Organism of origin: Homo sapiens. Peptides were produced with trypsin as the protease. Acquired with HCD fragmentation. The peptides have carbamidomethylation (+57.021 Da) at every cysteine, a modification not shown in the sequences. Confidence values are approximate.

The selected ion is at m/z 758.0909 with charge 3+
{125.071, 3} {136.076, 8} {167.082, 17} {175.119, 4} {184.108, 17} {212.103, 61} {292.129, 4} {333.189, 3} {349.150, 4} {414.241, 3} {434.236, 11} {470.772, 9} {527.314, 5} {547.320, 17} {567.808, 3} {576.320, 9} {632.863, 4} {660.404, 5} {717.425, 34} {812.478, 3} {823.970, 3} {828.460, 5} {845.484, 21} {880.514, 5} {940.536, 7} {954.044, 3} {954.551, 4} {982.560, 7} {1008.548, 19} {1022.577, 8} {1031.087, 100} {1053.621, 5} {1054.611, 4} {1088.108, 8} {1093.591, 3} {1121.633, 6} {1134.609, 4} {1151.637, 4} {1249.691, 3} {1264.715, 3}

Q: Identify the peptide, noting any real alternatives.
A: PNPGFLRQLQIYQGILTASR (near certain)

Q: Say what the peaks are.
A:
* 136.076 = imm. Y
* 175.119 = y1
* 184.108 = a2
* 212.103 = b2
* 292.129 = b3-NH3
* 333.189 = y3
* 349.150 = b4-NH3
* 414.241 = y8-H2O^2+
* 434.236 = y4
* 547.320 = y5
* 567.808 = b10-NH3^2+
* 576.320 = b10^2+
* 632.863 = b11^2+
* 660.404 = y6
* 717.425 = y7
* 823.970 = y14^2+
* 828.460 = y8-NH3
* 845.484 = y8
* 880.514 = y15^2+
* 954.044 = y16^2+
* 954.551 = y16^2+ 13C
* 982.560 = y17^2+
* 1008.548 = y9
* 1022.577 = y18-NH3^2+
* 1031.087 = y18^2+
* 1088.108 = y19^2+
* 1121.633 = y10
* 1134.609 = b10-NH3
* 1151.637 = b10
* 1249.691 = y11
* 1264.715 = b11

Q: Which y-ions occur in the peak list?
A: y1, y3, y4, y5, y6, y7, y8, y9, y10, y11, y14, y15, y16, y17, y18 and y19.

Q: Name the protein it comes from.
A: Protein phosphatase Slingshot homolog 3 (SSH3, Q8TE77), residues 452 to 471.